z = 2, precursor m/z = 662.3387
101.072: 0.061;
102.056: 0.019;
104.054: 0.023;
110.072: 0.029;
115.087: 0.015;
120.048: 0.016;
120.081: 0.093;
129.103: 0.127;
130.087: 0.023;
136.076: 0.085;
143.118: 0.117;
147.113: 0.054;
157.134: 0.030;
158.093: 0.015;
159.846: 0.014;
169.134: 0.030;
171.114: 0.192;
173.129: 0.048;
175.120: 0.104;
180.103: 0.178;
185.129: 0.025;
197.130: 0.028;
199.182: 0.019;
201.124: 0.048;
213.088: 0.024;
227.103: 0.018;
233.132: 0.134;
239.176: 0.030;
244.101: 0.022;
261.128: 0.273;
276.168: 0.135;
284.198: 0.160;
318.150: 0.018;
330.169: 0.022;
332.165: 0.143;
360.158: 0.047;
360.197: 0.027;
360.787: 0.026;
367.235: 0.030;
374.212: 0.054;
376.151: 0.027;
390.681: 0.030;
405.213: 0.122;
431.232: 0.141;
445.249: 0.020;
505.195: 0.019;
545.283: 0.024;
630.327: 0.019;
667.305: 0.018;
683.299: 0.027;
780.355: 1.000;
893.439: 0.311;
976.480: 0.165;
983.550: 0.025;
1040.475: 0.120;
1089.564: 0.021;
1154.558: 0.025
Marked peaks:
175.120: y1 +R
276.168: y2 +T
405.213: y3 +E
683.299: y5 +YD
780.355: y6 +P
390.681: y6(2+)
893.439: y7 +L
1040.475: y8 +M(+15.99)
171.114: b2 +VA
284.198: b3 +I
431.232: b4 +M(+15.99)
158.093: y1-17
976.480: y8-64
1089.564: y9-64
367.235: b4-64
143.118: a2
157.134: internal-AI-28
185.129: internal-AI
233.132: internal-IM(+15.99)-28
261.128: internal-IM(+15.99)
332.165: internal-AIM(+15.99)
374.212: internal-IM(+15.99)L
376.151: internal-PYD
445.249: internal-AIM(+15.99)L
505.195: internal-PYDE
102.056: immonium E
104.054: immonium M
136.076: immonium Y
Proposed sequence: VAIM(+15.99)LPYDETR
Confidence: firm, 99%
Other candidates: none close
Mods: oxidation on M4
Explained intensity: 76%
Precursor neutral mass: 1322.663 Da
Order taken from the database: V1-A2, Y7-D8

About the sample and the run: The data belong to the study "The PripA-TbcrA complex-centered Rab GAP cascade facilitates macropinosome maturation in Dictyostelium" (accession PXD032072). Species: Dictyostelium discoideum. Proteolytic enzyme: trypsin. Acquisition details: instrument Q Exactive, fragmentation HCD.